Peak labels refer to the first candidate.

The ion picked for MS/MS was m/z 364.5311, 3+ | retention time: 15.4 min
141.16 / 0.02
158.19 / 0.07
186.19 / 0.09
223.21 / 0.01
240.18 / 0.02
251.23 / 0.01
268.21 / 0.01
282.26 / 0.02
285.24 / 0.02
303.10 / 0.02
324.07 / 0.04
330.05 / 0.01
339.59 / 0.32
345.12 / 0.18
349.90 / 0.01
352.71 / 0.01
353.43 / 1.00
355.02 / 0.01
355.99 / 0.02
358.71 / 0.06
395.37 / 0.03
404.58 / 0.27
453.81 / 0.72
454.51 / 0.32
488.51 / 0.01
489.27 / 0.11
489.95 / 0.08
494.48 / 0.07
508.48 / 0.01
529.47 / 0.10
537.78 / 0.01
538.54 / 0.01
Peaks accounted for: 282.26 y4^2, 339.59 y5^2, 404.58 y6^2, 453.81 y7^2, 489.27 y8^2, 186.19 b2, 529.47 b5, 395.37 y6-H2O^2, 158.19 a2, 358.71 p-H2O^3
Proposed peptides:
  NAVEDRKLF [99%]
Molecular formula: C48H78N14O15 | Theoretical neutral mass: 1090.5771 Da | Precursor mass error: -5.2 ppm | Intensity explained: 48% | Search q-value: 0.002 | Peptide ends: one end was not made by the enzyme | Residues whose order the peaks leave open: R6-F9

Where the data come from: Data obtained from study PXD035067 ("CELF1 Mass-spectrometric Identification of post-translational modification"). Sample origin: Homo sapiens. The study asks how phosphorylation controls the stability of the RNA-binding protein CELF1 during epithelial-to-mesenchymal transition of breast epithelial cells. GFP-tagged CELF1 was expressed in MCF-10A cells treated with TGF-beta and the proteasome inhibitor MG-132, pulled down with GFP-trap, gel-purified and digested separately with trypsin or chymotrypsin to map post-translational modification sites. Proteins were cut into peptides with chymotrypsin. Fragmentation by CID; spectra measured on Orbitrap Fusion Lumos. Low-resolution MS/MS; allow 0.5 m/z on fragment masses.